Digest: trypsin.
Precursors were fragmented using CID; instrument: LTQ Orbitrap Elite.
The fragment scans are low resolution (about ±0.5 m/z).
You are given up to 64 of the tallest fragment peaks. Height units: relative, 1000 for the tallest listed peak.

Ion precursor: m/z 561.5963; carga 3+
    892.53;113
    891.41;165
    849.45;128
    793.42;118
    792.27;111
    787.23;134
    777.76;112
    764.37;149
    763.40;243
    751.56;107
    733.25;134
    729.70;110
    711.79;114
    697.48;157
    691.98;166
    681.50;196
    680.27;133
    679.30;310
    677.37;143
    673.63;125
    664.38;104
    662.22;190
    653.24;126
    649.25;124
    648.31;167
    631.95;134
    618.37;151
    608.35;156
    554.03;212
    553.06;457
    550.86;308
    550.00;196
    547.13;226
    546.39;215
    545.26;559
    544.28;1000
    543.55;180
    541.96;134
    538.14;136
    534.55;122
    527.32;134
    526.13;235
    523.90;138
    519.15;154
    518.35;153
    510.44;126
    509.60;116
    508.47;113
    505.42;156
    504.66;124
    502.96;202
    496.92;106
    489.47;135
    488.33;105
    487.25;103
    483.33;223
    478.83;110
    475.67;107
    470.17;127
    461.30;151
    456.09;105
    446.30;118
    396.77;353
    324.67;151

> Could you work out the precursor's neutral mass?
1681.767 Da, obtained as 3 × (m/z − 1.00728).

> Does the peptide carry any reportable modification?
Yes, the following: oxidation on M1.

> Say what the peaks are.
mz,ion
396.77,b7²⁺
446.30,y8²⁺
502.96,y9²⁺
518.35,b9²⁺
648.31,y6
679.30,b6
680.27,b6 M+1
711.79,y13²⁺
763.40,y7
764.37,y7 M+1
792.27,b7
891.41,y8
892.53,y8 M+1

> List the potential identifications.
{"M[+15.9949]LSEMAIQDPEGFAK": "85%", "MLSEM[+15.9949]AIQDPEGFAK": "10%"}
Too few site-determining ions to place the modification firmly.

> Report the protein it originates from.
Large ribosomal subunit protein bL20 (rplT, Q189N4), residues 94 to 108.